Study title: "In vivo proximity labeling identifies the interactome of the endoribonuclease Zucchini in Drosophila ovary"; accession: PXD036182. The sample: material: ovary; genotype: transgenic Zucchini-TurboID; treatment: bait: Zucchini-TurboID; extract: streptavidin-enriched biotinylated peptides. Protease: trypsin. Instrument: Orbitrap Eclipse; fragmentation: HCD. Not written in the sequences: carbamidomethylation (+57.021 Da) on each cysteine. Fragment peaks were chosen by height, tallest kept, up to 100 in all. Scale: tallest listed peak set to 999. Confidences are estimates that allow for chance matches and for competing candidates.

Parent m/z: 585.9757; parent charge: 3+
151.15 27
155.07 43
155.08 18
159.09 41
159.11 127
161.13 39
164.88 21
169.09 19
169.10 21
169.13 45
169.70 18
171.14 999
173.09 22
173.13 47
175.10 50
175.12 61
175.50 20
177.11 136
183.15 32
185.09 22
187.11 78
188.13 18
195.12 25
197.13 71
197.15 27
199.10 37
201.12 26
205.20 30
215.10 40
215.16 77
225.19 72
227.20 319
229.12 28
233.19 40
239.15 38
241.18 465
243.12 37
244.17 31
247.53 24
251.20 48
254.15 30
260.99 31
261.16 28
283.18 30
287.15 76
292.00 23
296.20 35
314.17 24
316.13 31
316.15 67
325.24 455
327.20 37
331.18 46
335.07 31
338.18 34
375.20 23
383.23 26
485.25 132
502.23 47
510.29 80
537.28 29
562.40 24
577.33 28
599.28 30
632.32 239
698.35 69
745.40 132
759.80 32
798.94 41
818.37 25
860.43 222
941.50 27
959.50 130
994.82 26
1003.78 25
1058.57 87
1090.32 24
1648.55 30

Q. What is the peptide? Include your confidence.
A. SVEWPVVVDLFFYR (99%)

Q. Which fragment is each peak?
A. 159.09 [imm(W)], 159.11 [a2], 169.10 [b2-H2O], 175.12 [y1], 187.11 [b2], 296.20 [internal-PVV], 314.17 [internal-VVD], 316.15 [b3], 338.18 [y2], 485.25 [y3], 502.23 [b4], 510.29 [internal-PVVVD], 599.28 [b5], 632.32 [y4], 698.35 [b6], 745.40 [y5], 860.43 [y6], 959.50 [y7], 1058.57 [y8]

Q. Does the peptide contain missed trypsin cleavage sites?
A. None present.

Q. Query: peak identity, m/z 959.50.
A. The ion y7 gives the peak at m/z 959.50; it corresponds to the last 7 residues (VDLFFYR), charge 1+.

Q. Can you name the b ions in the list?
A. b2, b3, b4, b5 and b6.